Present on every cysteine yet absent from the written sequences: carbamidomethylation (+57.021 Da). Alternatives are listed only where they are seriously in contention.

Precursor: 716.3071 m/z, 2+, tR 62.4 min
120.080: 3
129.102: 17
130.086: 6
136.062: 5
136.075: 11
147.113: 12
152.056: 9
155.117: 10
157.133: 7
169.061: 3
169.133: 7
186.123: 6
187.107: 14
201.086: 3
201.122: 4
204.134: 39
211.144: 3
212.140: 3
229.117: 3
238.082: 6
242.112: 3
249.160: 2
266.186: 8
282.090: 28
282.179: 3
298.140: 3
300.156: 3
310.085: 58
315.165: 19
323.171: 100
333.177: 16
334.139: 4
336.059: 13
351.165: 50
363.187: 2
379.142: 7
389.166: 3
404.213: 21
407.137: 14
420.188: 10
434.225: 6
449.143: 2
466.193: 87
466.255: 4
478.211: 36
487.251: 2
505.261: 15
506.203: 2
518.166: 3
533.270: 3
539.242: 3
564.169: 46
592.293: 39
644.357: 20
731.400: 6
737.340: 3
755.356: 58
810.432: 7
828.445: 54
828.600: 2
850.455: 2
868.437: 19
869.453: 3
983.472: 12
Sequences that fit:
  (-17.03)-QGS(+79.97)LDIYSTAEGK	99%
Precursor mass error: +2.1 ppm
Intensity explained: 54%
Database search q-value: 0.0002
Species: Mus musculus
Precursor neutral mass: 1430.600 Da
Order not shown by the fragments: Q1-G2
Fragment assignments:
147.113,y1
204.134,y2
333.177,y3
404.213,y4
505.261,y5
592.293,y6
755.356,y7
868.437,y8
983.472,y9
169.061,b2
336.059,b3
449.143,b4
564.169,b5
129.102,y1-H2O
130.086,y1-NH3
186.123,y2-H2O
187.107,y2-NH3
315.165,y3-H2O
487.251,y5-H2O
737.340,y7-H2O
238.082,b3-H3PO4
351.165,b4-H3PO4
466.193,b5-H3PO4
201.086,AE internal
201.122,LD-CO internal
229.117,LD internal
389.166,STAE internal
136.075,Imm-Y

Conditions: The sample derives from Mus musculus. Sample details: extract: phosphopeptides (titanium dioxide enrichment). For digestion, trypsin was used. Run on Q Exactive.